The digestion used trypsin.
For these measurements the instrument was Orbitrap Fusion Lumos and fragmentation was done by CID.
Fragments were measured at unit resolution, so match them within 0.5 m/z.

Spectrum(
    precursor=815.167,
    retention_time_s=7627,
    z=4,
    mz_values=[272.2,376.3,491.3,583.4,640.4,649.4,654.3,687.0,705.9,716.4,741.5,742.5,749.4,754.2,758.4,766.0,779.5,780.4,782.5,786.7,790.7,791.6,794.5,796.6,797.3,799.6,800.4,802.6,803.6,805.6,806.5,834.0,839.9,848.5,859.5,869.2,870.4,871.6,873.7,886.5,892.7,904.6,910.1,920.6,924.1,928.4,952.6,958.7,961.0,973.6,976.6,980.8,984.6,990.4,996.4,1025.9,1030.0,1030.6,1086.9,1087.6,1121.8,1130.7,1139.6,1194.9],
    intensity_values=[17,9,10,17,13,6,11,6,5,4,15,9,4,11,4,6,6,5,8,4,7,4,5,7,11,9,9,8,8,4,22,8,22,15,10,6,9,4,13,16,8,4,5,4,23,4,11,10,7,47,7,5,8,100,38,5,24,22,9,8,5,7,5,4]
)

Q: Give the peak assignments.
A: 272.2 [y(2)] | 583.4 [y(5)] | 640.4 [y(6)] | 741.5 [y(7)] | 742.5 [y(7)+i] | 758.4 [b(5)] | 859.5 [b(14)^2] | 870.4 [y(8)] | 871.6 [y(8)+i] | 924.1 [b(15)^2] | 973.6 [b(16)^2] | 976.6 [b(7)] | 1030.0 [b(17)^2] | 1086.9 [b(18)^2] | 1130.7 [b(19)^2]

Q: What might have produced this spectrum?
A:
  [+229.1629]-EDANVFASAMMHALEVLNSQETGPTLPR: near certain